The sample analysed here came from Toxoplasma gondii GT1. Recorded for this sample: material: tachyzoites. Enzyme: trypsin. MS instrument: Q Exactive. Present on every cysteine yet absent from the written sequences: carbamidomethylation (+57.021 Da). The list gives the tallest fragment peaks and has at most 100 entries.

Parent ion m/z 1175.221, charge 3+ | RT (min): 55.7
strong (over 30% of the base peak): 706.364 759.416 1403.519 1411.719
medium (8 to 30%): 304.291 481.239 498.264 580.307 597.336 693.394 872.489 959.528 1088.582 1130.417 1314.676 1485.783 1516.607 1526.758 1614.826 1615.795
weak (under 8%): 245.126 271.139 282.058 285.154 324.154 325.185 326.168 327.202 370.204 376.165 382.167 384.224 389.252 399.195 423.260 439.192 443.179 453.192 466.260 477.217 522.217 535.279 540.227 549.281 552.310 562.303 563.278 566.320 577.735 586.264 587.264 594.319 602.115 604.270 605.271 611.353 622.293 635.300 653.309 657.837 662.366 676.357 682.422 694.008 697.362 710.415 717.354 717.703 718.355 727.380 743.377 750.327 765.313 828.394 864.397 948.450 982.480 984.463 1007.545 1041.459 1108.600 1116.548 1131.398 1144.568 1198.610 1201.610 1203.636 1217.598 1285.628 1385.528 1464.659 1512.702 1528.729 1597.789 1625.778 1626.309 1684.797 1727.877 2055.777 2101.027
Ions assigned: 706.36 y12++; 759.42 y6; 1411.72 y12; 1314.68 b12; 693.39 b7-NH3; 959.53 y8; 580.31 b6-NH3; 597.34 b6; 498.26 b5; 1088.58 y9; 1526.76 y13; 872.49 y7; 481.24 b5-NH3; 710.42 b7; 271.14 b3; 453.19 int. PPEE; 549.28 y4; 605.27 int. PFMTQ; 657.84 y11++; 1597.79 y14; 653.31 int. PPEESI; 399.20 b4; 682.42 a7; 1684.80 y15; 540.23 int. PPEES; 697.36 y12-H2O++; 327.20 int. VQV; 477.22 int. PFMT; 245.13 int. PF; 324.15 int. PPE; 662.37 y5; 376.17 int. PFM; 389.25 y3; 1217.60 y10; 382.17 b4-NH3; 443.18 int. PEES
Proposed peptide: GNVQVVLPFMTQCYSDSADPPEESIPLCTLR
How sure: confident
Close rivals: none
Matched intensity: 64%
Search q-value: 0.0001
Organism: Toxoplasma gondii
Measured neutral mass: 3522.641 Da
Stretches of unproven order: G1-V3, P8-Q12, C13-D16, T29-R31